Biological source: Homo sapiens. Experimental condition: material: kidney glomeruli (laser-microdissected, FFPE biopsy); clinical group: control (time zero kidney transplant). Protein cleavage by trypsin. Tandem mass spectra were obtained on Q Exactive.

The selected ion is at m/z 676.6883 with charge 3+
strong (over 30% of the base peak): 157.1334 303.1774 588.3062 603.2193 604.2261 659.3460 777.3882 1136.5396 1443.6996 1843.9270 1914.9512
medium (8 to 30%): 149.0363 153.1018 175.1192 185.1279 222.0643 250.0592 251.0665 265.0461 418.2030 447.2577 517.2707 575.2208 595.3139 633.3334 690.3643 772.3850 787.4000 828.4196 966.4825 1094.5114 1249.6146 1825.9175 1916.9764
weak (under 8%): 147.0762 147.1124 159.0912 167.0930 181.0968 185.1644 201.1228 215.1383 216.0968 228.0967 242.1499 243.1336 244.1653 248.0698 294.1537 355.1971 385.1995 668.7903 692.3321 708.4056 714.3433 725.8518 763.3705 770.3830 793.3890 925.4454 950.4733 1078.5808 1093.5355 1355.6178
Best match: LASTLVH[Carbamidomethyl]LGEYQAAVDGAR (fairly confident, 90%)
Modifications: carbamidomethylation on H7; Molecular formula: C88H142N26O29; Share of listed intensity explained: 58%; Bond coverage: 14 of 18; Protein: Clathrin heavy chain 1 (CLTC, Q00610); Protein's organism: Homo sapiens; Observed mass: 2027.043 Da; Order taken from the database: S3-T4, L5-V6, G9-E10, G17-A18
Marked peaks: 1843.9270 y17 | 659.3460 y7 | 1443.6996 y13 | 1136.5396 y11 | 588.3062 y6 | 1914.9512 y18 | 303.1774 y3 | 157.1334 a2 | 517.2707 y5 | 1249.6146 y12 | 185.1279 b2 | 175.1192 y1 | 418.2030 y4 | 787.4000 y8 | 828.4196 y15^2 | 1825.9175 y17-H2O | 1078.5808 b10 | 385.1995 y8-H2O^2 | 244.1653 a3 | 950.4733 y9 | 215.1383 int TL | 294.1537 int VH[Carbamidomethyl] | 763.3705 y14-NH3^2 | 770.3830 y8-NH3 | 242.1499 int AAV | 355.1971 b4-H2O